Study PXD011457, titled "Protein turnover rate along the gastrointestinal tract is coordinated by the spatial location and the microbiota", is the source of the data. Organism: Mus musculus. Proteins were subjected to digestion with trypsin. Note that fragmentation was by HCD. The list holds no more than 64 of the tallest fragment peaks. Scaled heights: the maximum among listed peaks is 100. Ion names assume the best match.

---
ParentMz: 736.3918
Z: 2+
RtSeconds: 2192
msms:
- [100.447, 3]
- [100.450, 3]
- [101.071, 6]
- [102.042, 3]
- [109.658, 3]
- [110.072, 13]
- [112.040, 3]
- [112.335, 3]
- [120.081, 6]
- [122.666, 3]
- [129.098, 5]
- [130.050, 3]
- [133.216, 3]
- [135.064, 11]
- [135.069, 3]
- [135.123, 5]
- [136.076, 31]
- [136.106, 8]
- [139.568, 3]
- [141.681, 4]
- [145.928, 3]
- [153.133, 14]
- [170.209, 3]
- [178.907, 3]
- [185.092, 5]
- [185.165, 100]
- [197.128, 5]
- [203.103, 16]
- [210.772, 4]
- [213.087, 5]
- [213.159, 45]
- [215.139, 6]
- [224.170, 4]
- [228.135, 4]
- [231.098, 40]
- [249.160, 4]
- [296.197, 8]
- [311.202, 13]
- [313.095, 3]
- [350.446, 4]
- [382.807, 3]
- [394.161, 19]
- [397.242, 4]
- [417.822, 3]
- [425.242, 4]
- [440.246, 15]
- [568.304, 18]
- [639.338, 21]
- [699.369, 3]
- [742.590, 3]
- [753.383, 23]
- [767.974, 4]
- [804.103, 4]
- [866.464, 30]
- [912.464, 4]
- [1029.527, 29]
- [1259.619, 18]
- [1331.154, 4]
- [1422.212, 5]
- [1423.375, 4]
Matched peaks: Imm-Q = 101.07, y1-H2O = 135.12, Imm-Y = 136.08, y1-NH3 = 136.11, y1 = 153.13, a2 = 185.17, internal IT-H2O = 197.13, internal TE-CO = 203.10, internal TE-H2O = 213.09, b2 = 213.16, internal IT = 215.14, y2 = 224.17, internal LN = 228.14, internal TE = 231.10, b3-H2O = 296.20, y3 = 311.20, internal TEY = 394.16, b4-H2O = 425.24, y4 = 440.25, y5 = 568.30, y6 = 639.34, y7 = 753.38, y8 = 866.46, y9 = 1029.53, y11 = 1259.62
Potential peptides: {"VITEYLNAQESAK(+6.02)": 0.99}
Modified residues: a heavy SILAC label on K13 | Elemental formula: C58[13C]6H104N16O23 | Monoisotopic mass: 1470.7662 Da | Error: +2.0 ppm | Cleavages seen: 10 of 12 | Protein match: Staphylococcal nuclease domain-containing protein 1 (Snd1, Q78PY7) | Neutral mass: 1470.769 Da